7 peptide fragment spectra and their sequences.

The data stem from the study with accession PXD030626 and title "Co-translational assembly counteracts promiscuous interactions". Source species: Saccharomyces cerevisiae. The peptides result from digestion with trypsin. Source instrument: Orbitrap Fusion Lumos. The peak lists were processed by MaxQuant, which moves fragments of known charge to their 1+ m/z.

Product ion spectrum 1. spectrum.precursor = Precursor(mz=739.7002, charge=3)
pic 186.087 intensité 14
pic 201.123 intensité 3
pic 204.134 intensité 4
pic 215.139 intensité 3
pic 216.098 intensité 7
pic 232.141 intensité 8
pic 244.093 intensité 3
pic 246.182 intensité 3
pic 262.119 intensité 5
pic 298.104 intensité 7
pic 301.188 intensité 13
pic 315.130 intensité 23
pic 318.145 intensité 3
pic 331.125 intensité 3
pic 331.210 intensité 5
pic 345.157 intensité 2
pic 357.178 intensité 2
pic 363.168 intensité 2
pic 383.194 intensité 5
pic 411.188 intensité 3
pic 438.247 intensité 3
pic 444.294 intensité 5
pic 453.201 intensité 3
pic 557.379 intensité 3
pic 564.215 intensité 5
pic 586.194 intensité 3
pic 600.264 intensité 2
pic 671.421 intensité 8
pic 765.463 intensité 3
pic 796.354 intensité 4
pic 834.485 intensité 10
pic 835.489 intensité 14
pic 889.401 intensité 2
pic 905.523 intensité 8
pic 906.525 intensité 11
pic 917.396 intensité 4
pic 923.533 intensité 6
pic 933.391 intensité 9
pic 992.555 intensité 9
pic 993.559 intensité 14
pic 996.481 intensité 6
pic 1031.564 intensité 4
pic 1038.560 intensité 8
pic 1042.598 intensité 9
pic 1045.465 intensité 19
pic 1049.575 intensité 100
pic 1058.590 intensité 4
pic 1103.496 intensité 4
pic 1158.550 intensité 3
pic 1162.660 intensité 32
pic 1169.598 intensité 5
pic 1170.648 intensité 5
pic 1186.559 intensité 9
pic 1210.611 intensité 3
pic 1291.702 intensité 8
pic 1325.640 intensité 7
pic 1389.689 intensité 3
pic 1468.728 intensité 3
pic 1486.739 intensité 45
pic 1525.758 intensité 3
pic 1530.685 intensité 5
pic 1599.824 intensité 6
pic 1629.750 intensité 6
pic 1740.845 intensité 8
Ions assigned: 204.134 [y_2 +GK]; 301.188 [y_3 +P]; 438.247 [y_4 +H]; 765.463 [y_7 +TLL]; 923.533 [y_9 +SA]; 1038.560 [y_10 +D]; 1169.598 [y_11 +M]; 1389.689 [y_13 +GY]; 1486.739 [y_14 +P]; 1599.824 [y_15 +L]; 216.098 [b_2 +TN]; 331.125 [b_3 +D]; 905.523 [y_9-H2O]; 1468.728 [y_14-H2O]; 600.264 [b_6-H2O]; 318.145 [internal-PGY]; 564.215 [internal-PGYMD]
Peptide: TNDSSLLPGYMDSATLLHPGK (confidence 99%)
Calculated monoisotopic mass: 2216.0783 Da
Cleavages seen: 12 of 20
Protein's organism: Saccharomyces cerevisiae

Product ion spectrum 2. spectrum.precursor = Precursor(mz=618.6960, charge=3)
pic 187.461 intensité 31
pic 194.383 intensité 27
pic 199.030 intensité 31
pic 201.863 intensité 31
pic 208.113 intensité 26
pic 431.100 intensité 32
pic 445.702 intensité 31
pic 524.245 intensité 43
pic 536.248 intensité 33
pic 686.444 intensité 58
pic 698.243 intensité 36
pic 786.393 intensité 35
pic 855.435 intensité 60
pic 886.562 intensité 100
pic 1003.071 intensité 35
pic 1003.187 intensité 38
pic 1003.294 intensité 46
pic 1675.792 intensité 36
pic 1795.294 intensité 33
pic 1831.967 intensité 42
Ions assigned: 686.444 [y_6]; 886.562 [y_8 +SL]; 524.245 [b_5]; 855.435 [b_8 +IFA]
Peptide: ESHVAIFALSLLDVLVK (confidence 90%)
Calculated monoisotopic mass: 1853.0662 Da
Cleavages seen: 4 of 16
Protein's organism: Saccharomyces cerevisiae

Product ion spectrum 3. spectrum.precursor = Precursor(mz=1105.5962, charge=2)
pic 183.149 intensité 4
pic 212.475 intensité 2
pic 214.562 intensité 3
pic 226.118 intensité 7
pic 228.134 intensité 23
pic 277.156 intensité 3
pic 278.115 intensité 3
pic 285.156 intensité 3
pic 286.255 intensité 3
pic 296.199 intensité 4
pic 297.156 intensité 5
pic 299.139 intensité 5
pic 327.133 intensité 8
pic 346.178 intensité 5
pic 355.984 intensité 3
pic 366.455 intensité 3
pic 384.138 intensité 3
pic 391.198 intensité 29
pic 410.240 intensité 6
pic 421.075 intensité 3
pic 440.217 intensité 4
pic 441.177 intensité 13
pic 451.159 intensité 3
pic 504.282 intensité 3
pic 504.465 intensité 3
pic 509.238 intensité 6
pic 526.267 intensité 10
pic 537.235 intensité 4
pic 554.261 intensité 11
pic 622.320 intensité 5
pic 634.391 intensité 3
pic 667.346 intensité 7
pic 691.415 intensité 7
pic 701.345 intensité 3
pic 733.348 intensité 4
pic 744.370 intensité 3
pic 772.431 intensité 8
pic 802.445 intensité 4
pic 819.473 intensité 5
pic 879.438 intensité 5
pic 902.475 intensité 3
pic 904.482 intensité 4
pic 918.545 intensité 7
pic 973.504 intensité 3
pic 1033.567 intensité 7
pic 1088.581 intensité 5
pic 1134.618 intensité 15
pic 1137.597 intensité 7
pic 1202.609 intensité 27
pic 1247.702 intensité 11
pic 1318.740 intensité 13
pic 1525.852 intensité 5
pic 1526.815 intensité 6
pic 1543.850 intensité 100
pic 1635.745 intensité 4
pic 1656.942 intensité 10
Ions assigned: 634.391 [y_5]; 691.415 [y_6 +G]; 819.473 [y_7 +Q]; 918.545 [y_8 +V]; 1033.567 [y_9 +D]; 1134.618 [y_10 +T]; 1247.702 [y_11 +L]; 1318.740 [y_12 +A]; 1543.850 [y_14 +PQ]; 772.431 [y_14^2+]; 1656.942 [y_15 +L]; 228.134 [b_2 +LN]; 391.198 [b_3 +Y]; 554.261 [b_4 +Y]; 667.346 [b_5 +L]; 277.156 [y_2-NH3]; 802.445 [y_7-NH3]; 1525.852 [y_14-H2O]; 1526.815 [y_14-NH3]; 537.235 [b_4-NH3]; 526.267 [a_4]; 226.118 [internal-PQ]; 278.115 [internal-NY]; 285.156 [internal-VQG]; 297.156 [internal-PQA]; 299.139 [internal-YY-CO]; 327.133 [internal-YY]; 410.240 [internal-LPQA]; 440.217 [internal-YYL]; 441.177 [internal-NYY]
Peptide: LNYYLPQALTDVQGNLLFK (confidence 99%)
Calculated monoisotopic mass: 2209.1783 Da
Cleavages seen: 12 of 18
Protein's organism: Saccharomyces cerevisiae

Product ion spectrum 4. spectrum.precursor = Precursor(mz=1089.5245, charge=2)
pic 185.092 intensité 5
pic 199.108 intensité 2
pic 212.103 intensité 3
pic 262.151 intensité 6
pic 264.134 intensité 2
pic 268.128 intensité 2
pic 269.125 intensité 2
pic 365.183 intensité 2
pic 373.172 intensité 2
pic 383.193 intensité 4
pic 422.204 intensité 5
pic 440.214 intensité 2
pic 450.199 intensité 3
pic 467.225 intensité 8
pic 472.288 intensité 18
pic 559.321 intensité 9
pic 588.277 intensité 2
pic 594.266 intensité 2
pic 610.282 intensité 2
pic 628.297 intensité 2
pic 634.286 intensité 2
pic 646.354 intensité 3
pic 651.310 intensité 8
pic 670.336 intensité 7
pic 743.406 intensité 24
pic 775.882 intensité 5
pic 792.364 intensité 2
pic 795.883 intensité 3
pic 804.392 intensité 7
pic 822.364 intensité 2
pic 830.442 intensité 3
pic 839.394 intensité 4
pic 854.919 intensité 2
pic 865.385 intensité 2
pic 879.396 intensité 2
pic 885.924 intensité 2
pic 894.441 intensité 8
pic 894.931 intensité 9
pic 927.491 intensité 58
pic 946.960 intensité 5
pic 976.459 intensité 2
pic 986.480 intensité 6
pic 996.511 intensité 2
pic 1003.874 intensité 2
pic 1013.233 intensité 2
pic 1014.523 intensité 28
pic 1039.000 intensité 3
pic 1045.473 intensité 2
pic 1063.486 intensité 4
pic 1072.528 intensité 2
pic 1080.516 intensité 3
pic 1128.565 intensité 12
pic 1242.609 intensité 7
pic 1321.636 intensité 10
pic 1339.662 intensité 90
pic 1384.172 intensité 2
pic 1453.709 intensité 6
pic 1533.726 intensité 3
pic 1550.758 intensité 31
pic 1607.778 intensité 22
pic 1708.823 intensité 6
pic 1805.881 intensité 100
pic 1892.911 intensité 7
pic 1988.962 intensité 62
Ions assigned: 262.151 [y_2 +SR]; 472.288 [y_4 +PI]; 559.321 [y_5 +S]; 646.354 [y_6 +S]; 743.406 [y_7 +P]; 830.442 [y_8 +S]; 927.491 [y_9 +P]; 1014.523 [y_10 +S]; 1128.565 [y_11 +N]; 1242.609 [y_12 +N]; 1339.662 [y_13 +P]; 670.336 [y_13^2+]; 1453.709 [y_14 +N]; 1550.758 [y_15 +P]; 775.882 [y_15^2+]; 1607.778 [y_16 +G]; 804.392 [y_16^2+]; 1708.823 [y_17 +T]; 854.919 [y_17^2+]; 1805.881 [y_18 +P]; 1892.911 [y_19 +S]; 946.960 [y_19^2+]; 1039.000 [y_21^2+ +SP]; 373.172 [b_4]; 628.297 [b_7 +PTG]; 839.394 [b_9 +PN]; 996.511 [y_10-H2O]; 1533.726 [y_15-NH3]; 795.883 [y_16-NH3^2+]; 894.441 [y_18-H2O^2+]; 894.931 [y_18-NH3^2+]; 986.480 [y_20-H2O^2+]; 268.128 [b_3-H2O]; 610.282 [b_7-H2O]; 822.364 [b_9-NH3]; 1080.516 [precursor-H2O^2+]; 185.092 [internal-SP]; 199.108 [internal-PT]; 212.103 [internal-PN]; 269.125 [internal-GPN]; 383.193 [internal-PSPT]; 440.214 [internal-PSPTG]; 467.225 [internal-PTGPN]
Peptide: TSPSPTGPNPNNSPSPSSPISR (confidence 99%)
Calculated monoisotopic mass: 2177.0349 Da
Cleavages seen: 18 of 21
Protein's organism: Saccharomyces cerevisiae

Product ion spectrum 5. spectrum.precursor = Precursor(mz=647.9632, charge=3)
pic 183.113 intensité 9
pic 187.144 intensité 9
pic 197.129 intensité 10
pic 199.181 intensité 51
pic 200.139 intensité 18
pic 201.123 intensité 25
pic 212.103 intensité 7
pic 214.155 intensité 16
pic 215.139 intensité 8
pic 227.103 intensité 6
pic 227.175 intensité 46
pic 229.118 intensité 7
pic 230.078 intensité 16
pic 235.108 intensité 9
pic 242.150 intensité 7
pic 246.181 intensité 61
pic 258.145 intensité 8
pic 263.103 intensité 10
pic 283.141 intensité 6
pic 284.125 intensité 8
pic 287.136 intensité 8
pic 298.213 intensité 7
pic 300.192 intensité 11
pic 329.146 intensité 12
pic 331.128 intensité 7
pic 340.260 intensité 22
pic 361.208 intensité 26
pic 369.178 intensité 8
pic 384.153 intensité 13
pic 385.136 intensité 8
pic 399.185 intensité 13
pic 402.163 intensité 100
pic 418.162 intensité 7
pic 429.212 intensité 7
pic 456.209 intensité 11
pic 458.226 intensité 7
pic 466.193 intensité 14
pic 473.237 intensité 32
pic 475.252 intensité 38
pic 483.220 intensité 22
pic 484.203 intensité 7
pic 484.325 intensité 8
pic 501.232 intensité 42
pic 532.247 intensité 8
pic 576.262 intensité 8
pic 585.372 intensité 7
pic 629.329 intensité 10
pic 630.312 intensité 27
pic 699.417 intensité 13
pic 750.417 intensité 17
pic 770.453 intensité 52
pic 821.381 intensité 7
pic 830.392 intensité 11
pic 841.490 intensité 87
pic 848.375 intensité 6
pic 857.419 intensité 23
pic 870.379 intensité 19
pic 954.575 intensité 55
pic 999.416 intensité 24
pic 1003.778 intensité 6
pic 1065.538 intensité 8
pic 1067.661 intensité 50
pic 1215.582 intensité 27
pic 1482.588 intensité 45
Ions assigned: 576.262 [y_5]; 870.379 [y_7 +YM]; 999.416 [y_8 +E]; 830.392 [b_8]; 200.139 [y_2-H2O]; 201.123 [y_2-NH3]; 429.212 [y_4-H2O]; 284.125 [b_3-H2O]; 484.203 [b_5-H2O]
Peptide: TAEEASQLIEYMENDAK (confidence 90%)
Calculated monoisotopic mass: 1940.8673 Da
Cleavages seen: 4 of 16
Protein's organism: Saccharomyces cerevisiae

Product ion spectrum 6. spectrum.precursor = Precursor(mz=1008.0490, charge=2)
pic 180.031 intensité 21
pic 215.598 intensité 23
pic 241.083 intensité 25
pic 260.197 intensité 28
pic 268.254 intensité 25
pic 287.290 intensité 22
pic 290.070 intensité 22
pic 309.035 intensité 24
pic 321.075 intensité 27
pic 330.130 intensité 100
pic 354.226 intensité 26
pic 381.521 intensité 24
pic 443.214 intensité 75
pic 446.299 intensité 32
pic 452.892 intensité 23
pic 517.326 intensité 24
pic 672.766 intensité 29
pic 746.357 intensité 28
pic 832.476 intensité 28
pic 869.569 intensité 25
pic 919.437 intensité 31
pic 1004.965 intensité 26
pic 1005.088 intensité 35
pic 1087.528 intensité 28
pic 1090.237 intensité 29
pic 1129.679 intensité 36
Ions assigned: 260.197 [y_2 +LK]; 446.299 [y_4 +SV]; 832.476 [y_8]; 1129.679 [y_11 +LAL]; 330.130 [b_3 +(ac)-TDA]; 443.214 [b_4 +L]; 241.083 [b_2-H2O]
Peptide: (ac)-TDALEQSVLALEGTVSVLK (confidence 90%)
Calculated monoisotopic mass: 2014.0834 Da
Cleavages seen: 6 of 18
Protein's organism: Saccharomyces cerevisiae

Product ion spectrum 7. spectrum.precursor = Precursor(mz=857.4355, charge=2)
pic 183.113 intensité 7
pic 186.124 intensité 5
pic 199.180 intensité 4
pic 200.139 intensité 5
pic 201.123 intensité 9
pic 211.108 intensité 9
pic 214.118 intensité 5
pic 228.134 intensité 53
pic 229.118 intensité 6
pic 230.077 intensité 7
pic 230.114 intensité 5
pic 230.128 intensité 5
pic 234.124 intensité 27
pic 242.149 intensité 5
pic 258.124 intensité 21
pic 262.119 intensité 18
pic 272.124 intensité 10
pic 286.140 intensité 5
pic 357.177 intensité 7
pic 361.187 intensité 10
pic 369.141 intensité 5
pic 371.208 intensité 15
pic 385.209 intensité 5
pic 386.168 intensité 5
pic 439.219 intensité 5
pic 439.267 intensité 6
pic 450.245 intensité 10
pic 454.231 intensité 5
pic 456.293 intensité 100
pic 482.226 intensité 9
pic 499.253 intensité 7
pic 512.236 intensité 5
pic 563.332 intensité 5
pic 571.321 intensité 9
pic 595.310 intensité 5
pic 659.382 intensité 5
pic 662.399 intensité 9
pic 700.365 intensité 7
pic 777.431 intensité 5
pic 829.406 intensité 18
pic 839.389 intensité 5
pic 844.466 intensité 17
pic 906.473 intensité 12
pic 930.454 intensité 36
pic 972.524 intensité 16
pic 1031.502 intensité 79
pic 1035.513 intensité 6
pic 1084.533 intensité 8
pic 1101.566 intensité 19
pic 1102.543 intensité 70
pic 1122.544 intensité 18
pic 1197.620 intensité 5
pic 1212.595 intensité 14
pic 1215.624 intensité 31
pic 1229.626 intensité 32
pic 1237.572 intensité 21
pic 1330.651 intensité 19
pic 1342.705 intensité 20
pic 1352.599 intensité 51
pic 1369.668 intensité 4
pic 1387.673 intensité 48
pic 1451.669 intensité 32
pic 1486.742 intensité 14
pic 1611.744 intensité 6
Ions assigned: 456.293 [y_4]; 571.321 [y_5 +D]; 700.365 [y_6 +E]; 829.406 [y_7 +E]; 930.454 [y_8 +T]; 1031.502 [y_9 +T]; 1102.543 [y_10 +A]; 1215.624 [y_11 +L]; 1330.651 [y_12 +D]; 1387.673 [y_13 +G]; 1486.742 [y_14 +V]; 228.134 [b_2 +LN]; 499.253 [b_5 +VGD]; 439.267 [y_4-NH3]; 1084.533 [y_10-H2O]; 1197.620 [y_11-H2O]; 1369.668 [y_13-H2O]; 211.108 [b_2-NH3]; 482.226 [b_5-NH3]; 595.310 [b_6-NH3]; 200.139 [a_2]; 186.124 [internal-NV-CO]; 201.123 [internal-DL-CO]; 214.118 [internal-NV]; 229.118 [internal-DL]; 272.124 [internal-VGD]; 286.140 [internal-GDL]; 357.177 [internal-GDLA]; 385.209 [internal-VGDL]; 386.168 [internal-NVGD]
Peptide: LNVGDLATTEEDPLAR (confidence 99%)
Calculated monoisotopic mass: 1712.8581 Da
Cleavages seen: 11 of 15
Protein's organism: Saccharomyces cerevisiae